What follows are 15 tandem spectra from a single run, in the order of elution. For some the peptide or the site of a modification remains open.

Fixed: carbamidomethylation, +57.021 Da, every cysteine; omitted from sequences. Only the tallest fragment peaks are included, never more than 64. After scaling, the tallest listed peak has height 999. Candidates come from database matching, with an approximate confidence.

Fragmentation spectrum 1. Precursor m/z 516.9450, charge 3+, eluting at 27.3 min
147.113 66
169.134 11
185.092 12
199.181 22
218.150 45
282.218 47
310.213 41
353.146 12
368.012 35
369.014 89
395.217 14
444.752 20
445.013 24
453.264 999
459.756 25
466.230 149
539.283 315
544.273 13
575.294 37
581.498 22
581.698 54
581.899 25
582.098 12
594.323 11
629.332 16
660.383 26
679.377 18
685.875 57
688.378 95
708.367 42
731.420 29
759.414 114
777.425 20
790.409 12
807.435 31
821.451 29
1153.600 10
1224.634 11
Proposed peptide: unassigned

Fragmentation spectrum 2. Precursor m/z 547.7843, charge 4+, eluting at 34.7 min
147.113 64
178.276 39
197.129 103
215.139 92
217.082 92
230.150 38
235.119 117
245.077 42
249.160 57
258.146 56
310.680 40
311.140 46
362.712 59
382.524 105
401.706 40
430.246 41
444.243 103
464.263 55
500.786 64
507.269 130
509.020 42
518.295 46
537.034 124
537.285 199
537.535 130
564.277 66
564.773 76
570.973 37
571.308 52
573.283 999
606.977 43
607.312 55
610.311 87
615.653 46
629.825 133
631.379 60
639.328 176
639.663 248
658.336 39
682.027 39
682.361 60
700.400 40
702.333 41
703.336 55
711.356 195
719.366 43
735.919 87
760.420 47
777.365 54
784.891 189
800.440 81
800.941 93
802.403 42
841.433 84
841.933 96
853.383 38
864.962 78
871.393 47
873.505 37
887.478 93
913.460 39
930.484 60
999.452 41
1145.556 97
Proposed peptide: [+43.0058]-TKPHLFYIPGRMCPATQK (likely)
Peak annotations: y1 = 147.11, y10 = 1145.56, y10^2+ = 573.28, y10^3+ = 382.52, y11^2+ = 629.83, y12^2+ = 711.36, y13^2+ = 784.89, y14^2+ = 841.43, y15^3+ = 606.98, y16^3+ = 639.33, y17^3+ = 682.03, b4 = 507.27, b5^2+ = 310.68, b7 = 930.48, y2-NH3 = 258.15, y10-H2O^2+ = 564.28, y10-NH3^2+ = 564.77, b7-NH3 = 913.46, int PH = 235.12, int FY = 311.14, int PHLFY = 658.34, y15^3+ isotope = 607.31, y16^3+ isotope = 639.66, y17^3+ isotope = 682.36, y14^2+ isotope = 841.93

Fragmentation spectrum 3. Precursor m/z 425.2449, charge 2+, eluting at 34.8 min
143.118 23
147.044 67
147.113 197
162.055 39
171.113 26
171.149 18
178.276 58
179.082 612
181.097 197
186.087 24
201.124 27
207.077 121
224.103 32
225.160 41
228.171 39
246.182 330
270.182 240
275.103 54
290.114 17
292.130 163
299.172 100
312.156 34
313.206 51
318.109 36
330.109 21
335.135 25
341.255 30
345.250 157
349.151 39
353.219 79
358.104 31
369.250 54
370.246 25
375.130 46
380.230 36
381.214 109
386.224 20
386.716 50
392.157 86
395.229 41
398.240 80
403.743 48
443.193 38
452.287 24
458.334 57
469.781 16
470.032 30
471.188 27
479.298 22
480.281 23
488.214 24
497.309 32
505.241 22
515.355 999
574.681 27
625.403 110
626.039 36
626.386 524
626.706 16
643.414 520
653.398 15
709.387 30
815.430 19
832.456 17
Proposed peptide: [+43.0058]-YQGLVVK (probable)
Cleavages seen: 6 of 6
Peak annotations: y1 = 147.11, y2 = 246.18, y3 = 345.25, y4 = 458.33, y5 = 515.36, y6 = 643.41, b1 = 207.08, b2 = 335.14, b3 = 392.16, b4 = 505.24, y2-H2O = 228.17, y6-NH3 = 626.39, b2-NH3 = 318.11, b3-NH3 = 375.13, b4-NH3 = 488.21, a1 = 179.08, int GL-CO = 143.12, int GL = 171.11, int QG = 186.09, int GLV = 270.18, int QGL = 299.17, int GLVV = 369.25, int QGLV = 398.24

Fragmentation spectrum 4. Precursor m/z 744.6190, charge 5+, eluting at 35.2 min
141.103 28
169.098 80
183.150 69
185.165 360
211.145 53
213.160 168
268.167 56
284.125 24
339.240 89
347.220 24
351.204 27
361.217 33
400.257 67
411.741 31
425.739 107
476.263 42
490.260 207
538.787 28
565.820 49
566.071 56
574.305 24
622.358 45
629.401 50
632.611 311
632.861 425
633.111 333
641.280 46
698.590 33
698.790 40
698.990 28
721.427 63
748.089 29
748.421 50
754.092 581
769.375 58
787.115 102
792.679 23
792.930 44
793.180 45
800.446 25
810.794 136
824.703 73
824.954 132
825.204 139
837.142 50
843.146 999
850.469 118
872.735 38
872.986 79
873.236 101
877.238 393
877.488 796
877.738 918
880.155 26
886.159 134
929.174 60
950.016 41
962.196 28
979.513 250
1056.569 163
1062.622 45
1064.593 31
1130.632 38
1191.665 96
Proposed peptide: VLPIKPADVEEPAVPQTPRVASIQGRPQDTKPGVK at M+1 (probable)
Cleavages seen: 11 of 34 | Protein's organism: Homo sapiens
Peak annotations: y4 = 400.26, y6 = 629.40, y21^2+ = 1130.63, y21^3+ = 754.09, y22^3+ = 787.12, y23^3+ = 810.79, y24^3+ = 843.15, y25^3+ = 886.16, y26^3+ = 929.17, y27^3+ = 962.20, y30^3+ = 1056.57, b2 = 213.16, b10 = 1062.62, b11 = 1191.67, a2 = 185.17, int PAV = 268.17, int PAD = 284.13, int PIK = 339.24, int PIKPAD = 622.36, int PADVEE = 641.28

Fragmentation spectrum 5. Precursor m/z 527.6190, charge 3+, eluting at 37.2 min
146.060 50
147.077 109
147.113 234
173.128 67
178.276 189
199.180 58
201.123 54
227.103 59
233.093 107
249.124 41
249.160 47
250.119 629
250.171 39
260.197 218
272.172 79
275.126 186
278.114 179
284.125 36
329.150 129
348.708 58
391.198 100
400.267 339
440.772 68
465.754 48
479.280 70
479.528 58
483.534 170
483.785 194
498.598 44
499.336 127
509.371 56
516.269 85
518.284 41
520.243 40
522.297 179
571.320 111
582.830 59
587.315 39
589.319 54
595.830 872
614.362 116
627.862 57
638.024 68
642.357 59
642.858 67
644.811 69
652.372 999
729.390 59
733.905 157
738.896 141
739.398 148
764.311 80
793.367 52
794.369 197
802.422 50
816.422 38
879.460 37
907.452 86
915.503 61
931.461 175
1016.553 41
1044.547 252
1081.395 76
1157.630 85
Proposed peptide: NYIFLRNAAEELK (confident)
Cleavages seen: 9 of 12
Peak annotations: y1 = 147.11, y2 = 260.20, y4 = 518.28, y5 = 589.32, y8^2+ = 465.75, y9^2+ = 522.30, y10^2+ = 595.83, y11^2+ = 652.37, y12^2+ = 733.91, b2 = 278.11, b3 = 391.20, y10-NH3^2+ = 587.32, a2 = 250.12

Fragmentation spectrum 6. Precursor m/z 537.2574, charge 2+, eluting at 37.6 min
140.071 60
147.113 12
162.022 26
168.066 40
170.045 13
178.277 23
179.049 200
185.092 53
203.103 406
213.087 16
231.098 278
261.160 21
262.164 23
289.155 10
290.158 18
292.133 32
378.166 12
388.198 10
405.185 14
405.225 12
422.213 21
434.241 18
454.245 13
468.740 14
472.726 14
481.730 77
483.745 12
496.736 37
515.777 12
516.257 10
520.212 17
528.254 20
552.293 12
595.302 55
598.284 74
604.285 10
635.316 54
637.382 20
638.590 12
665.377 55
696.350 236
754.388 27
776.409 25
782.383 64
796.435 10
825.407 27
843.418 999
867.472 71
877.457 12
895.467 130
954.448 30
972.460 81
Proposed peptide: TEFTRFLC (confident)
Cleavages seen: 7 of 7 | Protein's organism: Homo sapiens | Peptide ends: one end was not made by the enzyme
Peak annotations: y1 = 179.05, y2 = 292.13, y4 = 595.30, y5 = 696.35, y6 = 843.42, y6^2+ = 422.21, y7 = 972.46, b2 = 231.10, b3 = 378.17, b5 = 635.32, b6 = 782.38, b7 = 895.47, y6-H2O = 825.41, y7-H2O = 954.45, b2-H2O = 213.09, b7-H2O = 877.46, a2 = 203.10, a6 = 754.39, a7 = 867.47, parent-H2O^2+ = 528.25, int FL = 261.16, int FTR = 405.23, int FTRF = 552.29

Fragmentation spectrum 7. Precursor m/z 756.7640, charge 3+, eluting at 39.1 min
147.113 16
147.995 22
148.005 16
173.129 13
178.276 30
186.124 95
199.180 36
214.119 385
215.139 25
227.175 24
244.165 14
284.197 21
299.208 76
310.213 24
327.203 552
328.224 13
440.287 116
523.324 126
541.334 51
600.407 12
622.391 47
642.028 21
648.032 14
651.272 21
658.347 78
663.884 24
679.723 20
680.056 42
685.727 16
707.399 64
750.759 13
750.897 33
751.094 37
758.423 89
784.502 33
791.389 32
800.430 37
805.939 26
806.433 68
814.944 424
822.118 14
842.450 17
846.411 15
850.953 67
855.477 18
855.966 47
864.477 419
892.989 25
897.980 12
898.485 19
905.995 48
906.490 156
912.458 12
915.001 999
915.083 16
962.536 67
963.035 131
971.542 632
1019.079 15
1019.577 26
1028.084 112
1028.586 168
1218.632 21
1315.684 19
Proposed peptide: [+43.0058]-GLLLTVNTSSQNGRPGRTLIK (probable)
Cleavages seen: 10 of 20 | Protein's organism: Homo sapiens
Peak annotations: y1 = 147.11, y7 = 784.50, y12^2+ = 663.88, y13^2+ = 707.40, y15^2+ = 814.94, y16^2+ = 864.48, y17^2+ = 915.00, y18^2+ = 971.54, y18^3+ = 648.03, y19^2+ = 1028.08, y19^3+ = 685.73, b2 = 214.12, b3 = 327.20, b4 = 440.29, b5 = 541.33, b17^2+ = 897.98, y15-H2O^2+ = 805.94, y15-NH3^2+ = 806.43, y16-NH3^2+ = 855.97, y17-H2O^2+ = 906.00, y17-NH3^2+ = 906.49, y18-H2O^2+ = 962.54, y18-NH3^2+ = 963.04, y19-H2O^2+ = 1019.08, y19-NH3^2+ = 1019.58, b5-H2O = 523.32, b6-H2O = 622.39, a2 = 186.12, a3 = 299.21, parent-H2O^3+ = 750.76, parent-NH3^3+ = 751.09, int LL-CO = 199.18, int LT = 215.14, int LL = 227.18, int LLT-H2O = 310.21, int LLT = 328.22, b17^2+ isotope = 898.49, y19^2+ isotope = 1028.59

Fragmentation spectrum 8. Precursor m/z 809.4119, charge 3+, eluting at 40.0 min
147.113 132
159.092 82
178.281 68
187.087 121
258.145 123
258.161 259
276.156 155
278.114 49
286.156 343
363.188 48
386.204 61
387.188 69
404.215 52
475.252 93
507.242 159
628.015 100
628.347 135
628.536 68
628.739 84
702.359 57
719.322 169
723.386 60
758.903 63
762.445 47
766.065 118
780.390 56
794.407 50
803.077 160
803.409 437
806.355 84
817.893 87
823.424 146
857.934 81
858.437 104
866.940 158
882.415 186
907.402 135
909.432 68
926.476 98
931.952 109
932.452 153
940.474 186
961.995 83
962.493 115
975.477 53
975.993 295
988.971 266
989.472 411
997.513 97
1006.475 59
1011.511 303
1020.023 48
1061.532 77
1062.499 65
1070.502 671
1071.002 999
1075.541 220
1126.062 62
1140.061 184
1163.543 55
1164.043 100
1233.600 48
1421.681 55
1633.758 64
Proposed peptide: EERELLRSTTSTIESFAAQEK at M+1 (probable)
Cleavages seen: 10 of 20
Peak annotations: y1 = 147.11, y2 = 276.16, y3 = 404.22, y4 = 475.25, y7 = 780.39, y8 = 909.43, y20^3+ = 766.07, b12^2+ = 702.36, b13^2+ = 758.90, b14^2+ = 823.42, b15^2+ = 866.94, b16^2+ = 940.47, b17^2+ = 975.99, b18^2+ = 1011.51, b19^2+ = 1075.54, b20^2+ = 1140.06, y2-H2O = 258.15, y3-H2O = 386.20, y3-NH3 = 387.19, y18-NH3^2+ = 997.51, b15-H2O^2+ = 857.93, b16-NH3^2+ = 931.95, parent-H2O^3+ = 803.08, parent-NH3^3+ = 803.41, b15-H2O^2+ isotope = 858.44, b16-NH3^2+ isotope = 932.45

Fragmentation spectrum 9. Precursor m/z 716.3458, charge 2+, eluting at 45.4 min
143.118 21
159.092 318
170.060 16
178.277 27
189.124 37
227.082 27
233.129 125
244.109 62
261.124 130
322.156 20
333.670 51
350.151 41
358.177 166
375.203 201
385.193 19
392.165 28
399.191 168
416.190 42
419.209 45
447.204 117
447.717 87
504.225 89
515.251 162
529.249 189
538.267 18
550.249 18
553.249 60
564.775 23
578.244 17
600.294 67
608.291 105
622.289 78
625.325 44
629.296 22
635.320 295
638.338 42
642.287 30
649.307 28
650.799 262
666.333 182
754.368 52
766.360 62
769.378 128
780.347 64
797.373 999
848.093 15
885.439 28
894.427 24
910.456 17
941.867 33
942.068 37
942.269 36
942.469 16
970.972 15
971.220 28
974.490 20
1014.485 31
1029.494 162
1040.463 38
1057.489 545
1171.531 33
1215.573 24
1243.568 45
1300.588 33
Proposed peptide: [+43.0058]-ESRHLMPYWGI (likely)
Peak annotations: y2 = 189.12, y3 = 375.20, y4 = 538.27, y5 = 635.32, y6 = 766.36, b3 = 416.19, b4 = 553.25, b5 = 666.33, b5^2+ = 333.67, b6 = 797.37, b6^2+ = 399.19, b7 = 894.43, b7^2+ = 447.72, b8 = 1057.49, b8^2+ = 529.25, b9 = 1243.57, b9^2+ = 622.29, b10 = 1300.59, b10^2+ = 650.80, b5-NH3 = 649.31, b6-NH3 = 780.35, b8-NH3 = 1040.46, b10-NH3^2+ = 642.29, a5 = 638.34, a6 = 769.38, a8 = 1029.49, a9 = 1215.57, int PY-CO = 233.13, int WG = 244.11, int PY = 261.12, int YW-CO = 322.16, int YW = 350.15, int MPY = 392.17, int PYW = 447.20, int PYWG = 504.23, int MPYW = 578.24, imm. W = 159.09

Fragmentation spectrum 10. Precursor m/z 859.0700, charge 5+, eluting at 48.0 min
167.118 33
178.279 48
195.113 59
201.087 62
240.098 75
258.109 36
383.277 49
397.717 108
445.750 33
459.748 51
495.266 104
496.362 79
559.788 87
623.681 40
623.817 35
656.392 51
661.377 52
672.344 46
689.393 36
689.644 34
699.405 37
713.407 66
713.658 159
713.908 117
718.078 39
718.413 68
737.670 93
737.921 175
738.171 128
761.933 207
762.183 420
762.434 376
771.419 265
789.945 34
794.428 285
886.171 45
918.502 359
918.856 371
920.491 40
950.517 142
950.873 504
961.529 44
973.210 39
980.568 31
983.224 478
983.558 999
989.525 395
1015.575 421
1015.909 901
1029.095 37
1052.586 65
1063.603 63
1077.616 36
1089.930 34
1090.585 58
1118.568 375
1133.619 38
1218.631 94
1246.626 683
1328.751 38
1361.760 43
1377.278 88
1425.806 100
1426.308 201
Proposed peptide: RLLLCDFAEQPPPPPLWIRPPGVAHAGQLLGVPEQHRK at M+1 (probable)
Cleavages seen: 16 of 37 | Protein's organism: Homo sapiens
Peak annotations: y6 = 794.43, y6^2+ = 397.72, y8 = 950.52, y9 = 1063.60, y12 = 1361.76, y24^2+ = 1328.75, y24^3+ = 886.17, y25^2+ = 1377.28, y26^2+ = 1425.81, y26^3+ = 950.87, y27^3+ = 983.22, y28^3+ = 1015.58, b3 = 383.28, b4 = 496.36, b5 = 656.39, b6 = 771.42, b7^2+ = 459.75, b8 = 989.53, b8^2+ = 495.27, b9 = 1118.57, b9^2+ = 559.79, b10 = 1246.63, b10^2+ = 623.82, b11^2+ = 672.34, a8 = 961.53, a10 = 1218.63, int PP-CO = 167.12, int PP = 195.11, int AE = 201.09, int EQ-H2O = 240.10, int EQ = 258.11, y27^3+ isotope = 983.56, y28^3+ isotope = 1015.91, y26^2+ isotope = 1426.31

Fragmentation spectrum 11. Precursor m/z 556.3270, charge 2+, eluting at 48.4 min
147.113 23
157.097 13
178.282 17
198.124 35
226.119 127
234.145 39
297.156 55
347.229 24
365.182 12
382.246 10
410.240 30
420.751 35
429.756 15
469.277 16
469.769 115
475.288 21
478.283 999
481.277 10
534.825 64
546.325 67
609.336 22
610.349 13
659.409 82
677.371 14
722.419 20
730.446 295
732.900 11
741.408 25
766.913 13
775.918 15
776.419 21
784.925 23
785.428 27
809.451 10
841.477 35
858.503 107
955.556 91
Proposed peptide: [+43.0058]-IPQAIAQLSK (probable)
Cleavages seen: 9 of 9 | Protein's organism: Homo sapiens
Peak annotations: y1 = 147.11, y2 = 234.15, y3 = 347.23, y4 = 475.29, y5 = 546.33, y6 = 659.41, y7 = 730.45, y8 = 858.50, y8^2+ = 429.76, y9 = 955.56, y9^2+ = 478.28, b1 = 157.10, y8-NH3 = 841.48, y8-H2O^2+ = 420.75, y9-H2O^2+ = 469.28, y9-NH3^2+ = 469.77, b3-NH3 = 365.18, int PQ-CO = 198.12, int PQ = 226.12, int PQA = 297.16, int PQAI = 410.24, int PQAIA = 481.28, int PQAIAQ = 609.34

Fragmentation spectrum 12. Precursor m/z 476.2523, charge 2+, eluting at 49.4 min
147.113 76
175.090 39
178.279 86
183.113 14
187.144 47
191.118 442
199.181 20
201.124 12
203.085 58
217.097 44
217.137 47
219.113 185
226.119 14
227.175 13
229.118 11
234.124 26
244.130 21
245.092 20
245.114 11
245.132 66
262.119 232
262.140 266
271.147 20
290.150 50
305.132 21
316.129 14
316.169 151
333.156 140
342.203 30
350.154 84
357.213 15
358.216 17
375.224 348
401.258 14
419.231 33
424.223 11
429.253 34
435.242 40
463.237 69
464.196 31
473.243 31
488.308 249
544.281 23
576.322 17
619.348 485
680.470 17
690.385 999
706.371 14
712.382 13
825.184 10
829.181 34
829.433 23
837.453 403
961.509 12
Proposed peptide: [+43.0058]-AFAMIIDK (probable)
Cleavages seen: 7 of 7
Peak annotations: y1 = 147.11, y2 = 262.14, y3 = 375.22, y4 = 488.31, y5 = 619.35, y6 = 690.39, y7 = 837.45, y7^2+ = 419.23, b2 = 262.12, b3 = 333.16, b4 = 464.20, y2-H2O = 244.13, y2-NH3 = 245.11, y3-H2O = 357.21, a2 = 234.12, int AM-CO = 175.09, int FA-CO = 191.12, int II-CO = 199.18, int ID-CO = 201.12, int AM = 203.09, int MI-CO = 217.14, int FA = 219.11, int II = 227.18, int ID = 229.12, int MI = 245.13, int AMI = 316.17, int IID = 342.20, int FAM = 350.15, int MII = 358.22, int AMII = 429.25, int FAMI = 463.24, int MIID = 473.24

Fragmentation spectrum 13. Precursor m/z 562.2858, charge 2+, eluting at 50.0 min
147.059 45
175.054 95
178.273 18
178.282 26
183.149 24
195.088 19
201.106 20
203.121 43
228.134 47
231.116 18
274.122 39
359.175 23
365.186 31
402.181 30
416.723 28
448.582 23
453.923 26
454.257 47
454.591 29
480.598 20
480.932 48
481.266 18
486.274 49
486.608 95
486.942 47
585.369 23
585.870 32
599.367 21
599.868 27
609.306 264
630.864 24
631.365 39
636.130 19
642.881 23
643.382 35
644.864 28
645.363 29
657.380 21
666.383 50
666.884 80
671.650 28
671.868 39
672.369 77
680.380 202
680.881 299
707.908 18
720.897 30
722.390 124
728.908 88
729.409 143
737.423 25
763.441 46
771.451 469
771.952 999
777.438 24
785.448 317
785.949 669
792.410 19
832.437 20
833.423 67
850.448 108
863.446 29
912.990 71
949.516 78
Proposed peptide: [+43.0058]-MVQIPFSMK (probable)
Cleavages seen: 5 of 8 | Protein's organism: Homo sapiens
Peak annotations: y3 = 365.19, y5 = 609.31, y6 = 722.39, y7 = 850.45, y8 = 949.52, b1 = 175.05, b2 = 274.12, b3 = 402.18, y7-H2O = 832.44, y7-NH3 = 833.42, y7-H2O^2+ = 416.72, a1 = 147.06

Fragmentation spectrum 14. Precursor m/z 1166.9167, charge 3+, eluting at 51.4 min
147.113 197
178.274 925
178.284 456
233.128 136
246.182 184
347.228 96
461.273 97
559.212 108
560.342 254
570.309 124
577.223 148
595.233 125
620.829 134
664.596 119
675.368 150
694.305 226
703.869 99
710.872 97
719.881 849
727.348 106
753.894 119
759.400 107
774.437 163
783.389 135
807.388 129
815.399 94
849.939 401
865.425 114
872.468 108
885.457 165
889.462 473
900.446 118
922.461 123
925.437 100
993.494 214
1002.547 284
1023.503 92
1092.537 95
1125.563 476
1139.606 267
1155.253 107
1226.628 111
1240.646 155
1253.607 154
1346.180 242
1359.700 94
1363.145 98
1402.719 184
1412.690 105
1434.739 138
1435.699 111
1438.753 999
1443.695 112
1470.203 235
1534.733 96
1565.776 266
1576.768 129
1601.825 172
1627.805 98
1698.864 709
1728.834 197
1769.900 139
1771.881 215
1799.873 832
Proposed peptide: DSTGSFVLPFRQVMYAPYPTTHIDVDVNTVK at M+1 (confident)
Cleavages seen: 20 of 30 | Protein's organism: Homo sapiens
Peak annotations: y1 = 147.11, y2 = 246.18, y3 = 347.23, y4 = 461.27, y5 = 560.34, y6 = 675.37, y7 = 774.44, y8 = 889.46, y9 = 1002.55, y10 = 1139.61, y10^2+ = 570.31, y11 = 1240.65, y11^2+ = 620.83, y13 = 1438.75, y13^2+ = 719.88, y14 = 1601.83, y15 = 1698.86, y15^2+ = 849.94, y16 = 1769.90, y16^2+ = 885.46, y23^2+ = 1346.18, y24^2+ = 1402.72, b6 = 595.23, b7 = 694.31, b8 = 807.39, b13 = 1434.74, b14 = 1565.78, b14^2+ = 783.39, b15 = 1728.83, b16 = 1799.87, b16^2+ = 900.45, y13-H2O^2+ = 710.87, y18-H2O^2+ = 1023.50, b6-H2O = 577.22, a16 = 1771.88, int PFRQVM = 759.40

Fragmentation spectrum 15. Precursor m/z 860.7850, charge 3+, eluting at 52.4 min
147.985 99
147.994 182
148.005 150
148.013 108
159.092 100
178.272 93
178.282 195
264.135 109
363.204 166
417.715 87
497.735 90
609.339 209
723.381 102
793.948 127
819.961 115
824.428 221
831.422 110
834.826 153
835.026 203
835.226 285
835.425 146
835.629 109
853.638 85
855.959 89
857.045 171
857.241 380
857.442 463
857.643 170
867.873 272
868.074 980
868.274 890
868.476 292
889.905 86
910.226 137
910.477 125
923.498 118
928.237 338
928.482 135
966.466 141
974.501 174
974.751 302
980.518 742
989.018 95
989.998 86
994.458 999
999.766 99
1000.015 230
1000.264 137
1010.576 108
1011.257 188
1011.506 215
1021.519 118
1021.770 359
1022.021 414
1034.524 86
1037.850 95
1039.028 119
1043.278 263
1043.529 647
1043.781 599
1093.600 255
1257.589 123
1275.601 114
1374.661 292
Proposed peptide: no confident match

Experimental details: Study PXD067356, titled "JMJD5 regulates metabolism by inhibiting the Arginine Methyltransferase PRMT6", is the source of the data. Species listed for the study: Homo sapiens and Mus musculus. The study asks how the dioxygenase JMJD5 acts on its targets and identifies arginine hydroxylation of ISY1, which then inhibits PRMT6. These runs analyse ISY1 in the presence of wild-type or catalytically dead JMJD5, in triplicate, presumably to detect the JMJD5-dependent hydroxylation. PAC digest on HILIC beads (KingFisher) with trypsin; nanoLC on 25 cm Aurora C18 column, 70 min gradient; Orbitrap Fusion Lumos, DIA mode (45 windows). Enzyme used for proteolysis: trypsin. Spectra from Orbitrap Fusion Lumos, fragmentation method HCD.